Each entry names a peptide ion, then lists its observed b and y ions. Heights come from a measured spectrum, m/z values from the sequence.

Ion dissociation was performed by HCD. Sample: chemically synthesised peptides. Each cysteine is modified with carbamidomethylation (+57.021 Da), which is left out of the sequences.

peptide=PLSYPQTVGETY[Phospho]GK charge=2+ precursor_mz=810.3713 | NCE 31
'147.113' '2' = y1
'204.134' '5' = y2
'211.144' '35' = b2
'298.176' '52' = b3
'447.164' '7' = y3
'461.239' '14' = b4
'548.212' '15' = y4
'558.292' '2' = b5
'580.255' '24' = y10²⁺
'661.787' '8' = y11²⁺
'677.254' '4' = y5
'686.351' '2' = b6
'734.276' '43' = y6
'833.344' '14' = y7
'886.467' '2' = b8
'934.392' '20' = y8
'1159.503' '100' = y10
'1322.566' '10' = y11
'1409.599' '19' = y12
'1522.682' '3' = y13

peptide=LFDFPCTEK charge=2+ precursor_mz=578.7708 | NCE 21
'147.113' '2' = y1
'261.160' '42' = b2
'376.187' '22' = b3
'522.229' '8' = y8²⁺
'523.255' '9' = b4
'537.234' '2' = y4
'634.286' '38' = y5
'781.355' '20' = y6
'896.382' '100' = y7
'1043.450' '14' = y8

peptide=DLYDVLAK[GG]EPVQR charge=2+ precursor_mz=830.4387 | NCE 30
'175.119' '9' = y1
'229.118' '34' = b2
'303.178' '7' = y2
'392.182' '13' = b3
'402.246' '2' = y3
'435.743' '2' = y6²⁺
'471.262' '5' = y7²⁺
'499.299' '59' = y4
'507.209' '57' = b4
'527.804' '6' = y8²⁺
'577.338' '4' = y9²⁺
'606.277' '28' = b5
'628.341' '43' = y5
'634.852' '3' = y10²⁺
'716.383' '8' = y11²⁺
'719.361' '9' = b6
'790.398' '6' = b7
'870.479' '55' = y6
'941.516' '100' = y7
'1032.536' '4' = b8
'1054.600' '88' = y8
'1153.669' '17' = y9
'1161.579' '3' = b9
'1268.696' '23' = y10
'1431.759' '5' = y11

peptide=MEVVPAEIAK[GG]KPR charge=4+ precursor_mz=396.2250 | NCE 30
'175.119' '9' = y1
'261.090' '91' = b2
'272.172' '48' = y2
'321.706' '17' = y4²⁺
'357.224' '54' = y5²⁺
'360.159' '100' = b3
'375.224' '37' = y9³⁺
'400.267' '40' = y3
'413.767' '56' = y6²⁺
'441.270' '7' = y11³⁺
'459.227' '59' = b4
'478.288' '37' = y7²⁺
'484.284' '1' = y12³⁺
'513.806' '46' = y8²⁺
'556.280' '10' = b5
'562.333' '52' = y9²⁺
'611.867' '4' = y10²⁺
'627.317' '5' = b6
'642.405' '32' = y4
'713.442' '58' = y5
'756.360' '1' = b7
'826.526' '15' = y6
'955.568' '6' = y7
'1026.605' '5' = y8

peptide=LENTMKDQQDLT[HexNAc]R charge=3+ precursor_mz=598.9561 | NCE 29
'175.119' '17' = y1
'243.134' '100' = b2
'357.177' '10' = b3
'458.225' '14' = b4
'479.246' '5' = y2
'589.265' '6' = b5
'592.330' '11' = y3
'603.802' '4' = y8²⁺
'669.322' '12' = y9²⁺
'707.357' '15' = y4
'719.846' '10' = y10²⁺
'776.867' '56' = y11²⁺
'832.387' '17' = b7
'835.416' '5' = y5
'841.388' '17' = y12²⁺
'963.474' '3' = y6
'1078.501' '6' = y7
'1203.531' '4' = b10

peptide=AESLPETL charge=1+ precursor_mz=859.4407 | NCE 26
'201.087' '2' = b2
'233.150' '3' = y2
'288.119' '7' = b3
'401.203' '3' = b4
'459.245' '100' = y4
'498.256' '1' = b5
'572.329' '4' = y5
'627.298' '2' = b6
'659.361' '1' = y6
'728.346' '4' = b7

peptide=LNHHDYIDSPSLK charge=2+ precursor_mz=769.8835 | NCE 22
'147.113' '8' = y1
'260.197' '6' = y2
'365.193' '27' = b3
'444.282' '12' = y4
'502.252' '17' = b4
'531.314' '67' = y5
'587.791' '14' = y10²⁺
'617.279' '5' = b5
'646.341' '7' = y6
'656.320' '100' = y11²⁺
'696.831' '11' = b12²⁺
'713.341' '13' = y12²⁺
'759.425' '5' = y7
'893.426' '7' = b7
'922.488' '13' = y8
'1008.453' '61' = b8
'1037.515' '25' = y9
'1095.485' '8' = b9
'1174.574' '32' = y10
'1392.654' '6' = b12

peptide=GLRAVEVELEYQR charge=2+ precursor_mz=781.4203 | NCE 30
'175.119' '80' = y1
'327.214' '45' = b3
'466.241' '94' = y3
'595.283' '9' = y4
'626.362' '39' = b6
'708.367' '53' = y5
'725.430' '10' = b7
'837.410' '33' = y6
'854.473' '64' = b8
'936.479' '65' = y7
'967.557' '10' = b9
'1065.521' '50' = y8
'1096.600' '100' = b10
'1164.589' '12' = y9
'1235.627' '64' = y10
'1259.663' '15' = b11
'1387.722' '22' = b12

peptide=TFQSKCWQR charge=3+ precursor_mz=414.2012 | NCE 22
'175.119' '4' = y1
'249.123' '21' = b2
'303.178' '4' = y2
'325.147' '1' = y4²⁺
'377.182' '1' = b3
'389.195' '5' = y5²⁺
'432.711' '35' = y6²⁺
'496.740' '100' = y7²⁺
'570.274' '48' = y8²⁺
'649.287' '11' = y4
'777.382' '3' = y5
'864.414' '3' = y6

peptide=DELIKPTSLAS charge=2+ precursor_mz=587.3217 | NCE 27
'106.050' '23' = y1
'177.087' '63' = y2
'245.077' '100' = b2
'290.171' '2' = y3
'358.161' '86' = b3
'399.224' '7' = b7²⁺
'442.740' '6' = b8²⁺
'465.287' '3' = y9²⁺
'471.245' '35' = b4
'478.251' '2' = y5
'499.282' '10' = b9²⁺
'534.800' '6' = b10²⁺
'575.304' '16' = y6
'703.398' '50' = y7
'797.440' '4' = b7
'816.483' '35' = y8
'884.472' '73' = b8
'929.567' '22' = y9
'997.556' '67' = b9
'1068.594' '8' = b10

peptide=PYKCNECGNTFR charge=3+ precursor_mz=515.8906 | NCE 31
'175.119' '15' = y1
'261.123' '10' = b2
'322.187' '14' = y2
'332.150' '3' = b5²⁺
'377.669' '8' = y6²⁺
'389.218' '3' = b3
'396.671' '12' = b6²⁺
'423.235' '19' = y3
'476.686' '5' = b7²⁺
'537.278' '23' = y4
'549.249' '10' = b4
'594.299' '100' = y5
'643.274' '72' = y10²⁺
'663.292' '4' = b5
'724.806' '89' = y11²⁺
'754.330' '62' = y6
'792.334' '4' = b6
'883.373' '13' = y7
'997.416' '16' = y8
'1157.446' '27' = y9

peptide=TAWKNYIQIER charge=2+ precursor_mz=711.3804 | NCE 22
'173.092' '8' = b2
'175.119' '10' = y1
'304.162' '7' = y2
'359.171' '24' = b3
'417.246' '7' = y3
'487.266' '9' = b4
'532.298' '24' = y8²⁺
'545.304' '13' = y4
'601.309' '10' = b5
'625.338' '100' = y9²⁺
'658.388' '14' = y5
'660.857' '11' = y10²⁺
'764.373' '8' = b6
'821.452' '19' = y6
'877.457' '6' = b7
'935.495' '70' = y7
'1005.515' '4' = b8
'1063.589' '19' = y8
'1118.599' '4' = b9
'1247.642' '5' = b10
'1249.669' '4' = y9

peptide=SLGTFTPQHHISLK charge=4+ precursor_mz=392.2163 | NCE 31
'147.113' '65' = y1
'201.123' '38' = b2
'258.145' '9' = b3
'260.197' '12' = y2
'299.190' '6' = y5²⁺
'320.519' '12' = y8³⁺
'347.229' '27' = y3
'359.193' '8' = b4
'367.719' '13' = y6²⁺
'460.313' '17' = y4
'480.275' '100' = y8²⁺
'506.261' '2' = b5
'530.799' '24' = y9²⁺
'597.372' '24' = y5
'604.333' '3' = y10²⁺
'734.431' '37' = y6
'862.489' '3' = y7
'959.542' '14' = y8

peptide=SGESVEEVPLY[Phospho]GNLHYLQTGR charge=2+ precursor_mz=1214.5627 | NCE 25
'175.119' '5' = y1
'232.140' '7' = y2
'333.188' '11' = y3
'460.204' '7' = b5
'461.247' '13' = y4
'574.331' '16' = y5
'589.246' '9' = b6
'718.289' '42' = b7
'737.394' '21' = y6
'806.388' '26' = y13²⁺
'817.357' '95' = b8
'855.922' '15' = y14²⁺
'874.453' '17' = y7
'914.410' '3' = b9
'920.443' '17' = y15²⁺
'984.964' '24' = y16²⁺
'987.537' '5' = y8
'1027.494' '5' = b10
'1034.499' '7' = y17²⁺
'1078.015' '21' = y18²⁺
'1101.580' '3' = y9
'1142.536' '7' = y19²⁺
'1158.601' '26' = y10
'1171.047' '3' = y20²⁺
'1270.524' '5' = b11
'1401.631' '5' = y11
'1554.672' '2' = b14
'1611.768' '100' = y13
'1691.731' '4' = b15
'1710.836' '6' = y14